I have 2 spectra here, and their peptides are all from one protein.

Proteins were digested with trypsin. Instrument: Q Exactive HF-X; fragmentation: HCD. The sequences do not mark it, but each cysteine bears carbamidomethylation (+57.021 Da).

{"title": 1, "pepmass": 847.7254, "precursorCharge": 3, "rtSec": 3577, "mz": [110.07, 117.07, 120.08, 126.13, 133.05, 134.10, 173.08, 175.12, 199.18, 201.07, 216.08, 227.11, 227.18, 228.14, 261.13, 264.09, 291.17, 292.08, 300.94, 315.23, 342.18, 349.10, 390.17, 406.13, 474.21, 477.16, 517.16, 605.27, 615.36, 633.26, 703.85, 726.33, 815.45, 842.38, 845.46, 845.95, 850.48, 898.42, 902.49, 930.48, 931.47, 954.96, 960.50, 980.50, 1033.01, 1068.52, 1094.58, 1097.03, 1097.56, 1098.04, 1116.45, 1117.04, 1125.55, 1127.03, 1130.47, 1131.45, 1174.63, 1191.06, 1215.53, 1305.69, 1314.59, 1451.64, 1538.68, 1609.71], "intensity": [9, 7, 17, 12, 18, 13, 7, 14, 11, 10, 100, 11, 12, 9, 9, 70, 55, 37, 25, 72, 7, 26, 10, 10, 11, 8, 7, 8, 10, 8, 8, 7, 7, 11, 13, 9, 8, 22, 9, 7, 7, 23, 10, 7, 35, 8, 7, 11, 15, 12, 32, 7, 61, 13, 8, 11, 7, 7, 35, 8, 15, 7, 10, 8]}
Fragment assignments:
175.12	y1 +R
1116.45	y9
1215.53	y10 +V
1314.59	y11 +V
1451.64	y12 +H
726.33	y12^2
1538.68	y13 +S
1609.71	y14 +A
898.42	y16^2 +SV
954.96	y17^2 +I
1033.01	y19^2 +GV
1068.52	y20^2 +A
1097.03	y21^2 +G
1125.55	y22^2 +G
1191.06	y23^2 +M
292.08	b2 +CM
349.10	b3 +G
406.13	b4 +G
477.16	b5 +A
633.26	b7 +GV
1117.04	y22-17^2
605.27	b13-18^2
133.05	a1
264.09	a2
228.14	internal-AGV
110.07	Imm-H
Top hit: CMGGAGVISVASHVVGNEMSEMYR
Estimated confidence: very high

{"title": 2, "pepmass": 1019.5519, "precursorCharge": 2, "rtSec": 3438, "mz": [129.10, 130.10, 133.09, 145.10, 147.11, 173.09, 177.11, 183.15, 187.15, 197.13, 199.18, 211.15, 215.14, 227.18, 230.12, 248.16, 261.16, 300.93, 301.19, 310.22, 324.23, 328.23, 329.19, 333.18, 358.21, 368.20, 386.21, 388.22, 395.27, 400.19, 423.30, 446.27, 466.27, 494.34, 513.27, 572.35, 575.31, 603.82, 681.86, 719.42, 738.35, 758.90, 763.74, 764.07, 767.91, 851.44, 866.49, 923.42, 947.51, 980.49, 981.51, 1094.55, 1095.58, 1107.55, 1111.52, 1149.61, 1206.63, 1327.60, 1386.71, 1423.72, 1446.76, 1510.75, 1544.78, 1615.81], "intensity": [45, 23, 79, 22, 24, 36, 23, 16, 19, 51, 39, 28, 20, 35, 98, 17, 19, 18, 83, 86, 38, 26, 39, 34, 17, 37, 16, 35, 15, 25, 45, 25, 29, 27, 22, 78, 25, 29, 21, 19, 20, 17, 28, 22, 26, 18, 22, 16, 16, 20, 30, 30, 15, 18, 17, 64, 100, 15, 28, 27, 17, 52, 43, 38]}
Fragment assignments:
147.11	y1 +K
248.16	y2 +T
466.27	y4 +AF
1095.58	y10
1386.71	y13 +GSF
1544.78	y15 +GT
1615.81	y16 +A
197.13	b2 +VP
310.22	b3 +I
423.30	b4 +I
494.34	b5 +A
129.10	y1-18
230.12	internal-AGT
324.23	internal-PII
Top hit: VPIIAGTGSFNTAETIAFTK
Estimated confidence: high

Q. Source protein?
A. 4-hydroxy-tetrahydrodipicolinate synthase (dapA, A0AAW9JYF3, Carnobacterium maltaromaticum).

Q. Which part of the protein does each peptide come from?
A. VPIIAGTGSFNTAETIAFTK (74-93), CMGGAGVISVASHVVGNEMSEMYR (199-222).

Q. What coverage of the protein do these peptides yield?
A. 15% coverage, from 44 of 292 residues.